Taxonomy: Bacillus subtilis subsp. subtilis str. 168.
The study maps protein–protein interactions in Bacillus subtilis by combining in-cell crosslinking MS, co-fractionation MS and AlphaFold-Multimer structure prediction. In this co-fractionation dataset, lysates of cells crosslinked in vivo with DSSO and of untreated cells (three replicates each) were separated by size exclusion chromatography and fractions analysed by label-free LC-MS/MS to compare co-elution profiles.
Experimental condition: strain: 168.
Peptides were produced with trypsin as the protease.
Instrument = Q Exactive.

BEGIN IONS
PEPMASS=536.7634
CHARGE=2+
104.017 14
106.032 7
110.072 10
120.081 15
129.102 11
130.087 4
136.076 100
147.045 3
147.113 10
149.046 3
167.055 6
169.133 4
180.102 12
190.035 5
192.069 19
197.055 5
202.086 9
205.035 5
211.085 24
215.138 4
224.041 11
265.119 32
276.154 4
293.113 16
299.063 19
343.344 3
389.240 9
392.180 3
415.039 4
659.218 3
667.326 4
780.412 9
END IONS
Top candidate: YELYDLEK (confident, 99%)
Modified residues: none; Intensity explained: 52%; Bond coverage: 5 of 7; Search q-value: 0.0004; Protein: UPF0750 membrane protein YitT (yitT, P39803); Protein positions: 247-254; Neutral mass: 1071.512 Da; Residues whose order the peaks leave open: Y1-E2, Y4-D5
Ions assigned:
y1-H2O 129.102
y1-NH3 130.087
Y immonium 136.076
y1 147.113
a2 265.119
y2 276.154
b2 293.113
y3 389.240
LYD internal 392.180
y5 667.326
y6 780.412